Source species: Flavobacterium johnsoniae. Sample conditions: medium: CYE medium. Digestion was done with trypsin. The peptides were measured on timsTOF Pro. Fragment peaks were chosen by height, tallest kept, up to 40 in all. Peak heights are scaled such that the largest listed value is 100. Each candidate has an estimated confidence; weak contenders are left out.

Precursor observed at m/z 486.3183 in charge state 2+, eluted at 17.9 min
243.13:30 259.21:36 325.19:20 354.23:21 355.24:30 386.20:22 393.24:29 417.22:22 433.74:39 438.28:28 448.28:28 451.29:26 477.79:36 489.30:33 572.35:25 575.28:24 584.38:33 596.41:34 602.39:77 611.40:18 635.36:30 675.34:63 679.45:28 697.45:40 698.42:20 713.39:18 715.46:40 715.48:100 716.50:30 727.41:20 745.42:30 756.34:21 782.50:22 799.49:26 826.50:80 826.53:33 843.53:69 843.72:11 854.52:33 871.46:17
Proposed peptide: KQLLLTQK
Est. probability: 99%
Precursor mass error: +4.7 ppm
Share of listed intensity explained: 42%
Bonds covered: 6 of 7
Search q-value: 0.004
Species: Flavobacterium johnsoniae
Specificity: one end was not made by the enzyme
Fragment annotation:
243.13 30 none
259.21 36 none
325.19 20 none
354.23 21 none
355.24 30 internal QLL
386.20 22 none
393.24 29 none
417.22 22 none
433.74 39 none
438.28 28 none
448.28 28 none
451.29 26 none
477.79 36 precursor-NH3^2
489.30 33 y4
572.35 25 none
575.28 24 none
584.38 33 y5-H2O
596.41 34 b5
602.39 77 y5
611.40 18 none
635.36 30 none
675.34 63 none
679.45 28 b6-H2O
697.45 40 b6
698.42 20 none
713.39 18 none
715.46 40 none
715.48 100 y6
716.50 30 none
727.41 20 none
745.42 30 none
756.34 21 none
782.50 22 none
799.49 26 none
826.50 80 y7-NH3
826.53 33 none
843.53 69 y7
843.72 11 none
854.52 33 none
871.46 17 none